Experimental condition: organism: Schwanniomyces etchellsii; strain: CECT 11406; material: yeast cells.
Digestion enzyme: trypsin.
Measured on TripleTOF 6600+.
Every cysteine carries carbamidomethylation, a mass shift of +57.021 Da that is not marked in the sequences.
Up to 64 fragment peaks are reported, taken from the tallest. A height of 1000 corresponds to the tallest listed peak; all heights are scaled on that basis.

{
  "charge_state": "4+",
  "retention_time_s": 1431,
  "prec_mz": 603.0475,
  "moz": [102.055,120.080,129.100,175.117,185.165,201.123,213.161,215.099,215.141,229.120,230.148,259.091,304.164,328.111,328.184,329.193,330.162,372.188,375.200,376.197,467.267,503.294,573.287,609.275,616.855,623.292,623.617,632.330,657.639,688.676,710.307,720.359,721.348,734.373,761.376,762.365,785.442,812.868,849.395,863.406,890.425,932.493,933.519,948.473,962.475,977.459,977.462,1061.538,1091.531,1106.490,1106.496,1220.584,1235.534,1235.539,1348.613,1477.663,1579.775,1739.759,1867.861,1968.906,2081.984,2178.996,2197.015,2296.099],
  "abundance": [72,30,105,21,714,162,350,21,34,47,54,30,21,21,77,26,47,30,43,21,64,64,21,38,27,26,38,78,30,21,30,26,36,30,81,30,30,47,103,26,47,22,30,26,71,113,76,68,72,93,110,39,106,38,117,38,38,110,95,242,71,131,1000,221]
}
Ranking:
* LVDITKDFELEESEEEKAER [firm]
Modified residues: none
Precursor mass error: +0.6 ppm
Matched intensity: 78%
Cleavages seen: 19 of 19
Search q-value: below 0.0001
Order taken from the database: none
Ions assigned:
175.117	y1
304.164	y2
375.200	y3
503.294	y4
632.330	y5
761.376	y6
890.425	y7
977.459	y8
1106.496	y9
1235.539	y10
1348.613	y11
1477.663	y12
812.868	y13^2
1739.759	y14
1867.861	y15
623.292	y15^3
1968.906	y16
2081.984	y17
2197.015	y18
2296.099	y19
213.161	b2
328.184	b3
785.442	b7
932.493	b8
1061.538	b9
372.188	y6-H2O^2
609.275	y10-H2O^2
2178.996	y18-H2O
185.165	a2
201.123	internal-DI-CO
215.141	internal-IT
229.120	internal-DI
230.148	internal-TK
259.091	internal-EE
102.055	imm E
120.080	imm F